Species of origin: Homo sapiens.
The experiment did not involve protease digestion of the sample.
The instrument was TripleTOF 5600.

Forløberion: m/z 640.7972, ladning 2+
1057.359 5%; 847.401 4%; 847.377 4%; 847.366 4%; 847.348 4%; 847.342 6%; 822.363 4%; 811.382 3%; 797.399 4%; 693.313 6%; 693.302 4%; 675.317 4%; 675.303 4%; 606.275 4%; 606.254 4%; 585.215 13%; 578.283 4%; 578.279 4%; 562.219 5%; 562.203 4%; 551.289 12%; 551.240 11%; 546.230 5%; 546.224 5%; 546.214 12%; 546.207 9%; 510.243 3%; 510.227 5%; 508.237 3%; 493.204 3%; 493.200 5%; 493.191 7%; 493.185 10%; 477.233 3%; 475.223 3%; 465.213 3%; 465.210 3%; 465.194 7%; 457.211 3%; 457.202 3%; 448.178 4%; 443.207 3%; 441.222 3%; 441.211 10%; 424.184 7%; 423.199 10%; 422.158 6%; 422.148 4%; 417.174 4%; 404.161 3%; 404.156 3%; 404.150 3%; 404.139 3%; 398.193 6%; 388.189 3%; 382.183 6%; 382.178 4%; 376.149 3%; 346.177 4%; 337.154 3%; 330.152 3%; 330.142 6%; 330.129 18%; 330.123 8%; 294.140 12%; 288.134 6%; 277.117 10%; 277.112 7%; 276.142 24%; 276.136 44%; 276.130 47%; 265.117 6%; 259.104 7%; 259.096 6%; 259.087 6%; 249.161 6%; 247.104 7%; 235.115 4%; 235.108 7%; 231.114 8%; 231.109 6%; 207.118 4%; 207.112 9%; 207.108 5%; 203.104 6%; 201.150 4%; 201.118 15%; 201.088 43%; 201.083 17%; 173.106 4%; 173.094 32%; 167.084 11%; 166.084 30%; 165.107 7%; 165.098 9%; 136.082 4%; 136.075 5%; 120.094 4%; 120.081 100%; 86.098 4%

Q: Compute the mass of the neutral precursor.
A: In daltons, 1279.580, from (m/z − 1.00728) × 2.

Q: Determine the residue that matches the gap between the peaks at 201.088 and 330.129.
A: Delta = 129.041; match: glutamate (E) (residue mass 129.043).

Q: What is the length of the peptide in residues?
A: It contains 10 residues.

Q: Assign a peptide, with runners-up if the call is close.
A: AEEYLSFFQF
Probability: 0.99

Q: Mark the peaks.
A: 166.084 y1, 294.140 y2, 441.211 y3, 675.317 y5, 201.088 b2, 330.129 b3, 493.191 b4, 606.275 b5, 693.313 b6, 276.136 y2-H2O, 277.117 y2-NH3, 423.199 y3-H2O, 424.184 y3-NH3, 675.303 b6-H2O, 822.363 b7-H2O, 173.094 a2, 465.194 a4, 578.279 a5, 382.178 SFF internal, 86.098 immonium L/I, 120.081 immonium F, 136.075 immonium Y

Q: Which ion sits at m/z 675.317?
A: m/z 675.317 is y5: the last 5 residues (SFFQF), charge 1+.

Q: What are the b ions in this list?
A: b2, b3, b4, b5 and b6.